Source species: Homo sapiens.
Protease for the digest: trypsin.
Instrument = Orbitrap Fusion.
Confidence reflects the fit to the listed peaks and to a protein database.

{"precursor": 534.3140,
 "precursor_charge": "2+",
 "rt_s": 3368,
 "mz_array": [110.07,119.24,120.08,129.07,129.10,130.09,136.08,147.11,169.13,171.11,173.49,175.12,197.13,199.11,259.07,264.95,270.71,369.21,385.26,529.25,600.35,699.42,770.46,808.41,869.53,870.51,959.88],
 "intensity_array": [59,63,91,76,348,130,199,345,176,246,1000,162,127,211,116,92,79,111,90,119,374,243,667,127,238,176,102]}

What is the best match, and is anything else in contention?
TPVAVSQPIR - 99%

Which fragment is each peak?
175.12: y1+; 385.26: y3+; 600.35: y5+; 699.42: y6+; 770.46: y7+; 869.53: y8+; 199.11: b2+; 369.21: b4+; 171.11: a2+; 169.13: int. PV-CO; 197.13: int. PV

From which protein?
Afadin (AFDN, P55196), residues 1352 to 1361.

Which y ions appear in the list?
y1, y3, y5, y6, y7 and y8.

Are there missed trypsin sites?
None were missed.

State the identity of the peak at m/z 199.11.
The ion at m/z 199.11 is b2+, corresponding to the first 2 residues (TP), charge 1+.